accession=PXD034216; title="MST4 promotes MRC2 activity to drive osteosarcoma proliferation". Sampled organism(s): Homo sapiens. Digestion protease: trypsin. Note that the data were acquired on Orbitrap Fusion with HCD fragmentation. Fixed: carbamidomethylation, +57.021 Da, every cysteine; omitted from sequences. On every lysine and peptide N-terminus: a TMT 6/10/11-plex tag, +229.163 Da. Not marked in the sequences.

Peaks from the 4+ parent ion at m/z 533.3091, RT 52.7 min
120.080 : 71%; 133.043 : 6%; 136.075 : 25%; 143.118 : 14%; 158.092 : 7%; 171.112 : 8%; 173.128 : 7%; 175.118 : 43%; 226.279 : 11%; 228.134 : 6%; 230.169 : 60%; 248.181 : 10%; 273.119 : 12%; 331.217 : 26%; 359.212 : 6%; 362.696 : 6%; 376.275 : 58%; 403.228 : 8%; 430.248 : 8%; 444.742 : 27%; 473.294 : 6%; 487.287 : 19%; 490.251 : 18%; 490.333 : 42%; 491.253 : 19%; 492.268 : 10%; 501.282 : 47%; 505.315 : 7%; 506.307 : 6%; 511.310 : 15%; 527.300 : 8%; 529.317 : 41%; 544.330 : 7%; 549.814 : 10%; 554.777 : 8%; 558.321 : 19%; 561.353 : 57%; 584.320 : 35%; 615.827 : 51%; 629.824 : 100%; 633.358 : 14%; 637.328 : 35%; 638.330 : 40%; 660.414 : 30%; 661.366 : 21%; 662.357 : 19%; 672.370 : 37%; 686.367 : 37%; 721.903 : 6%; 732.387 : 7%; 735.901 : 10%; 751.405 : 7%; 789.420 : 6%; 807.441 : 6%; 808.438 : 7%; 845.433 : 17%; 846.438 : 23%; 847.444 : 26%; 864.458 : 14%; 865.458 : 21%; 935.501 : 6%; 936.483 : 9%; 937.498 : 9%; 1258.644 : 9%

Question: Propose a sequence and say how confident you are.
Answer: EFRPEIPCIVVANK
Probability correct: 99%
Next best: none

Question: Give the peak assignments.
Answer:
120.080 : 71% [imm(F)]; 133.043 : 6% [imm(C(cam))]; 136.075 : 25% [none]; 143.118 : 14% [none]; 158.092 : 7% [none]; 171.112 : 8% [none]; 173.128 : 7% [none]; 175.118 : 43% [none]; 226.279 : 11% [none]; 228.134 : 6% [none]; 230.169 : 60% [tag ion]; 248.181 : 10% [none]; 273.119 : 12% [none]; 331.217 : 26% [a1]; 359.212 : 6% [b1]; 362.696 : 6% [none]; 376.275 : 58% [y1]; 403.228 : 8% [none]; 430.248 : 8% [none]; 444.742 : 27% [b5++]; 473.294 : 6% [y2-NH3]; 487.287 : 19% [none]; 490.251 : 18% [none]; 490.333 : 42% [none]; 491.253 : 19% [none]; 492.268 : 10% [none]; 501.282 : 47% [b6++]; 505.315 : 7% [none]; 506.307 : 6% [none]; 511.310 : 15% [none]; 527.300 : 8% [none]; 529.317 : 41% [none]; 544.330 : 7% [y3-NH3]; 549.814 : 10% [b7++]; 554.777 : 8% [none]; 558.321 : 19% [none]; 561.353 : 57% [y3]; 584.320 : 35% [none]; 615.827 : 51% [none]; 629.824 : 100% [b8++]; 633.358 : 14% [none]; 637.328 : 35% [none]; 638.330 : 40% [none]; 660.414 : 30% [none]; 661.366 : 21% [none]; 662.357 : 19% [none]; 672.370 : 37% [none]; 686.367 : 37% [b9++]; 721.903 : 6% [none]; 732.387 : 7% [none]; 735.901 : 10% [b10++]; 751.405 : 7% [none]; 789.420 : 6% [none]; 807.441 : 6% [none]; 808.438 : 7% [none]; 845.433 : 17% [none]; 846.438 : 23% [none]; 847.444 : 26% [none]; 864.458 : 14% [none]; 865.458 : 21% [none]; 935.501 : 6% [none]; 936.483 : 9% [none]; 937.498 : 9% [none]; 1258.644 : 9% [b8]

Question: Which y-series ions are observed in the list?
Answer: y1 and y3.

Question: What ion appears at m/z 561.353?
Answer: m/z 561.353 is due to y3, that is, the last 3 residues (ANK), charge 1+.